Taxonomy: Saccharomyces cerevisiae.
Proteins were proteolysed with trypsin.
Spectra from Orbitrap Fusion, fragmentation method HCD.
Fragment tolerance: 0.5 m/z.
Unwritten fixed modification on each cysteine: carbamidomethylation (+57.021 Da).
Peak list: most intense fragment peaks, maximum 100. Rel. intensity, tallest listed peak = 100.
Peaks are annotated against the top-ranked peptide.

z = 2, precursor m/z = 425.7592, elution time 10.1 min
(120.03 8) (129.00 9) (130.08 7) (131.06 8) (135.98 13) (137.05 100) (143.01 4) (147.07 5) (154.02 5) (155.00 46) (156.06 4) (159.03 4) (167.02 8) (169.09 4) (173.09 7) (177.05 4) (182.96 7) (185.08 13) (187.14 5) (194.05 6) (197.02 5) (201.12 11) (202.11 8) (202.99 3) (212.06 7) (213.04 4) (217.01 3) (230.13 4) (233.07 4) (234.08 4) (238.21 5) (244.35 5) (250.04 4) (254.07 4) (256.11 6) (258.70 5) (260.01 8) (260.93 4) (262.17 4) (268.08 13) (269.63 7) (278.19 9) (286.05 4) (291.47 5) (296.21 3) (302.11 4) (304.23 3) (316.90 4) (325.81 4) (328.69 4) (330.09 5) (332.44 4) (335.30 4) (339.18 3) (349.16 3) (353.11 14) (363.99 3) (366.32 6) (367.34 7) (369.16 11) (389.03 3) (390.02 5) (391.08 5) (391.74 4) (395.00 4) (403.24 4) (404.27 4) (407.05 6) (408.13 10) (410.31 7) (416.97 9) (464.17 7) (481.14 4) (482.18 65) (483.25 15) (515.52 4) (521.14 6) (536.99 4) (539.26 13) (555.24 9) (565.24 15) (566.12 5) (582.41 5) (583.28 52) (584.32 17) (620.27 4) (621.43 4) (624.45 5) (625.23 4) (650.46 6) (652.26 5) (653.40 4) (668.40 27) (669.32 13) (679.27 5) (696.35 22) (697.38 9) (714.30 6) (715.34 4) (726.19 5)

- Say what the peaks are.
  137.05 -> y1-H2O; 155.00 -> y1; 268.08 -> b2 or y2; 369.16 -> b3; 416.97 -> precursor-H2O(2+); 482.18 -> y4; 483.25 -> y4+i; 555.24 -> a5; 565.24 -> b5-H2O or y5-H2O; 583.28 -> y5; 584.32 -> y5+i; 679.27 -> b6-NH3; 696.35 -> b6; 697.38 -> b6+i

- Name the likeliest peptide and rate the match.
  R(+10)TTDVLK(+8)
Conf.: high
Other contenders: n/a

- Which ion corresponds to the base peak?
  m/z 137.05, ion y1-H2O, the last residue (K), charge 1+ after loss of water.

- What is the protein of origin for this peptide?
  Protein DOM34 (DOM34, P33309), residues 177 to 183.

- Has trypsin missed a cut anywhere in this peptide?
  No site was missed.

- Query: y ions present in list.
  y1, y4 and y5.